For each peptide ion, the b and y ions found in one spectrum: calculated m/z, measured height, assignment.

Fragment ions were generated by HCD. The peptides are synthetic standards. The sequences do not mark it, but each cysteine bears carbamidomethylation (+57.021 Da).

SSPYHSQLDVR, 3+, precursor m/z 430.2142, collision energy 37
#1 175.0713 [12] (b2)
#2 175.1190 [19] (y1)
#3 274.1874 [100] (y2)
#4 389.2143 [9] (y3)
#5 427.7276 [8] (y7^2+)
#6 502.2984 [5] (y4)
#7 630.3569 [6] (y5)
#8 717.3890 [30] (y6)
#9 854.4479 [13] (y7)
#10 1017.5112 [3] (y8)

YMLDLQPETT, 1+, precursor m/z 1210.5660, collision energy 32
#1 120.0655 [5] (y1)
#2 221.1132 [19] (y2)
#3 295.1111 [100] (b2)
#4 350.1558 [6] (y3)
#5 408.1952 [20] (b3)
#6 447.2086 [70] (y4)
#7 523.2221 [100] (b4)
#8 575.2672 [10] (y5)
#9 636.3062 [24] (b5)
#10 688.3512 [2] (y6)
#11 764.3647 [15] (b6)

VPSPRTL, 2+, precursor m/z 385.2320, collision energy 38
#1 132.1019 [10] (y1)
#2 197.1284 [16] (b2)
#3 233.1496 [2] (y2)
#4 243.6554 [5] (y4^2+)
#5 284.1605 [1] (b3)
#6 335.6978 [7] (y6^2+)
#7 389.2507 [5] (y3)
#8 486.3035 [100] (y4)
#9 573.3355 [95] (y5)
#10 670.3882 [40] (y6)

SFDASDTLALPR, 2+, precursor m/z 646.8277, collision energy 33
#1 175.1190 [15] (y1)
#2 235.1077 [66] (b2)
#3 272.1717 [75] (y2)
#4 350.1347 [100] (b3)
#5 385.2558 [34] (y3)
#6 421.1718 [10] (b4)
#7 456.2929 [52] (y4)
#8 508.2038 [3] (b5)
#9 569.3770 [28] (y5)
#10 670.4246 [60] (y6)
#11 724.2784 [2] (b7)
#12 785.4516 [46] (y7)
#13 872.4836 [88] (y8)
#14 943.5208 [53] (y9)
#15 1058.5476 [98] (y10)

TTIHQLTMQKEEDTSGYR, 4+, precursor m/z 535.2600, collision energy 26
#1 198.1055 [2] (y3^2+)
#2 203.1026 [28] (b2)
#3 241.6215 [16] (y4^2+)
#4 291.1557 [3] (b5^2+)
#5 292.1454 [2] (y5^2+)
#6 338.1823 [9] (y2)
#7 347.6978 [6] (b6^2+)
#8 395.2037 [60] (y3)
#9 398.2216 [14] (b7^2+)
#10 448.5347 [2] (y11^3+)
#11 453.2456 [7] (b4)
#12 482.2358 [74] (y4)
#13 519.2522 [7] (b13^3+)
#14 542.7489 [14] (y9^2+)
#15 552.9348 [7] (b14^3+)
#16 581.3042 [16] (b5)
#17 583.2834 [27] (y5)
#18 606.7782 [19] (y10^2+)
#19 608.2845 [41] (y15^3+)
#20 645.9791 [100] (y16^3+)
#21 672.2985 [62] (y11^2+)
#22 679.6617 [57] (y17^3+)
#23 694.3882 [20] (b6)
#24 698.3104 [12] (y6)
#25 720.8612 [8] (b12^2+)
#26 722.8223 [59] (y12^2+)
#27 778.3747 [33] (b13^2+)
#28 779.3643 [26] (y13^2+)
#29 795.4359 [10] (b7)
#30 827.3530 [11] (y7)
#31 828.8985 [7] (b14^2+)
#32 843.3936 [25] (y14^2+)
#33 926.4764 [2] (b8)
#34 956.3956 [18] (y8)
#35 1054.5350 [3] (b9)
#36 1084.4906 [7] (y9)

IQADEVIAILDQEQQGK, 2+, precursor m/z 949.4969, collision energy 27
#1 147.1128 [2] (y1)
#2 204.1343 [13] (y2)
#3 242.1499 [39] (b2)
#4 313.1870 [14] (b3)
#5 332.1928 [10] (y3)
#6 428.2140 [11] (b4)
#7 460.2514 [10] (y4)
#8 557.2566 [16] (b5)
#9 589.2940 [10] (y5)
#10 656.3250 [41] (b6)
#11 717.3526 [17] (y6)
#12 769.4091 [16] (b7)
#13 832.3795 [47] (y7)
#14 840.4462 [30] (b8)
#15 945.4636 [83] (y8)
#16 953.5302 [19] (b9)
#17 1058.5476 [54] (y9)
#18 1066.6143 [5] (b10)
#19 1129.5848 [100] (y10)
#20 1181.6412 [1] (b11)
#21 1242.6688 [76] (y11)
#22 1341.7373 [20] (y12)
#23 1438.7424 [1] (b13)
#24 1470.7799 [8] (y13)
#25 1585.8068 [10] (y14)
#26 1656.8439 [24] (y15)

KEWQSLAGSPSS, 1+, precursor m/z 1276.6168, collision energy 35
#1 258.1448 [31] (b2)
#2 290.1347 [78] (y3)
#3 377.1667 [14] (y4)
#4 434.1881 [2] (y5)
#5 444.2242 [28] (b3)
#6 505.2253 [11] (y6)
#7 572.2827 [44] (b4)
#8 618.3093 [7] (y7)
#9 659.3148 [53] (b5)
#10 705.3414 [6] (y8)
#11 772.3988 [73] (b6)
#12 833.4000 [4] (y9)
#13 843.4359 [75] (b7)
#14 900.4574 [33] (b8)
#15 987.4894 [100] (b9)
#16 1019.4792 [4] (y10)
#17 1084.5422 [4] (b10)
#18 1171.5742 [12] (b11)

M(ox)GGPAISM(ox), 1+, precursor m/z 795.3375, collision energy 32
#1 166.0532 [18] (y1)
#2 205.0641 [27] (b2)
#3 253.0853 [32] (y2)
#4 262.0856 [15] (b3)
#5 359.1384 [7] (b4)
#6 366.1693 [78] (y3)
#7 430.1755 [100] (b5)
#8 534.2592 [36] (y5)
#9 543.2595 [49] (b6)
#10 591.2807 [12] (y6)
#11 630.2916 [11] (b7)

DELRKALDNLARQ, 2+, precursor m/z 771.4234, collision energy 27
#1 147.0764 [6] (y1)
#2 245.0768 [3] (b2)
#3 303.1775 [2] (y2)
#4 374.2146 [1] (y3)
#5 487.2987 [2] (y4)
#6 514.2620 [8] (b4)
#7 514.7960 [1] (y9^2+)
#8 584.8196 [1] (b10^2+)
#9 592.8466 [2] (y10^2+)
#10 601.3416 [60] (y5)
#11 642.3569 [4] (b5)
#12 649.3886 [100] (y11^2+)
#13 698.3888 [32] (b12^2+)
#14 713.3940 [1] (b6)
#15 713.9099 [86] (y12^2+)
#16 716.3686 [3] (y6)
#17 826.4781 [5] (b7)
#18 829.4526 [3] (y7)
#19 900.4897 [5] (y8)
#20 941.5051 [43] (b8)
#21 1028.5847 [6] (y9)
#22 1239.6692 [2] (b11)

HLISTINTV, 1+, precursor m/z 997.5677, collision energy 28
#1 251.1503 [87] (b2)
#2 333.1768 [9] (y3)
#3 364.2343 [100] (b3)
#4 451.2664 [31] (b4)
#5 552.3140 [48] (b5)
#6 634.3406 [8] (y6)
#7 665.3981 [73] (b6)
#8 747.4247 [14] (y7)
#9 779.4410 [67] (b7)
#10 880.4887 [51] (b8)

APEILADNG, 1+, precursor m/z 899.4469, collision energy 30
#1 169.0972 [12] (b2)
#2 298.1397 [84] (b3)
#3 305.1092 [8] (y3)
#4 376.1463 [7] (y4)
#5 411.2238 [100] (b4)
#6 524.3079 [56] (b5)
#7 595.3450 [18] (b6)
#8 602.3144 [8] (y6)
#9 710.3719 [13] (b7)